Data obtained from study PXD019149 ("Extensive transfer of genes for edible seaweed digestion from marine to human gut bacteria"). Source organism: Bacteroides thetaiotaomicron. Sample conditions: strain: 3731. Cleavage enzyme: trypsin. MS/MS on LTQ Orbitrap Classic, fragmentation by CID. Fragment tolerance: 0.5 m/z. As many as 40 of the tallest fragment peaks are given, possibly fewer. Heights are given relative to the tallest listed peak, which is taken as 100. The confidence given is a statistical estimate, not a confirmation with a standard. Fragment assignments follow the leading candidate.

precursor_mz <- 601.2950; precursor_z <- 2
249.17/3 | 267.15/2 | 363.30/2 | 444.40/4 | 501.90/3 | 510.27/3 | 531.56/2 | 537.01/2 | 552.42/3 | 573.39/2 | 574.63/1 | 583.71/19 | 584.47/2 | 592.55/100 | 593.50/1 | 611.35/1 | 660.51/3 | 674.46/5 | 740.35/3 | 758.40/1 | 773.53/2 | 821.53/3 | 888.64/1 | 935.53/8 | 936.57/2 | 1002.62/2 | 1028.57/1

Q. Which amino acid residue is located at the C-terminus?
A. Lysine [K].

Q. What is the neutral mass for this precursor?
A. The expression (m/z − 1.00728) × 2 evaluates to 1200.575 Da.

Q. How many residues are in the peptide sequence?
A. 10 residues long.

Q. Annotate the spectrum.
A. y4 (444.40); y6 (674.46); y7 (821.53); y8 (935.53); b2 (267.15); b6 (758.40); b2-H2O (249.17); b4-H2O (510.27); b5-H2O (611.35); b6-H2O (740.35); precursor-H2O++ (592.55)

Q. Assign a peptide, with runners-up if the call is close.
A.
  EHNFTEPVTK (prob. 99%)